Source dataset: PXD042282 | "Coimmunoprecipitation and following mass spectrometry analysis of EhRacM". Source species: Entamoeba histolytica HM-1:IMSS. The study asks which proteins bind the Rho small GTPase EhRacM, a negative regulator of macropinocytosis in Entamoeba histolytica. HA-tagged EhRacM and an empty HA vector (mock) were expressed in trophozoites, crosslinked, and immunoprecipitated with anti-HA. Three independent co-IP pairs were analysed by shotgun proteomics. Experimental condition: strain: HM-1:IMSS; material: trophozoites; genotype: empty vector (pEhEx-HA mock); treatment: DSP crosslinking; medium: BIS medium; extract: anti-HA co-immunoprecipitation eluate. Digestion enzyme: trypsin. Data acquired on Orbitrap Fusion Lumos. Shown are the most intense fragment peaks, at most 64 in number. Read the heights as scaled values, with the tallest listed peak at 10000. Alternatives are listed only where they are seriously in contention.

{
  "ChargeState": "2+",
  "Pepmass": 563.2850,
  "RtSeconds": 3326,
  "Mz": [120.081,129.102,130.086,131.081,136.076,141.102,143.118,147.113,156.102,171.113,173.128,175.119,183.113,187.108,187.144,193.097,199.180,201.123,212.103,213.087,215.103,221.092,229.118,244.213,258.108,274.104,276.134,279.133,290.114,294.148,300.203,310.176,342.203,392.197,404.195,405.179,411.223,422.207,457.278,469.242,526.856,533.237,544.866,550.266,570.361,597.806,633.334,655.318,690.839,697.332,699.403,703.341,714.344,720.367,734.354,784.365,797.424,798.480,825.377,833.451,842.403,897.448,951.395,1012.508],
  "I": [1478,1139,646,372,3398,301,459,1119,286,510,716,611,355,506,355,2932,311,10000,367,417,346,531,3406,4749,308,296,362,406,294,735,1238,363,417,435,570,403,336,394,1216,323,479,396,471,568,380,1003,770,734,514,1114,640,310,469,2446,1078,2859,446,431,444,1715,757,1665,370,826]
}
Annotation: 147.113 y(1) +K, 294.148 y(2) +M[Oxidation], 422.207 y(3) +Q, 550.266 y(4) +Q, 697.332 y(5) +F, 784.365 y(6) +S, 897.448 y(7) +L, 229.118 b(2) +DI, 342.203 b(3) +L, 129.102 y(1)-H2O, 130.086 y(1)-NH3, 404.195 y(3)-H2O, 405.179 y(3)-NH3, 533.237 y(4)-NH3, 633.334 y(5)-CH4SO, 720.367 y(6)-CH4SO, 833.451 y(7)-CH4SO, 411.223 b(4)-H2O, 201.123 a(2), 120.081 immonium F
Peptide call: DILSFQQM[Oxidation]K
P(correct): 99%
Protein: Acid phosphatase, putative (EHI_146950, C4M8S6)
Protein positions: 311-319
Observed mass: 1124.555 Da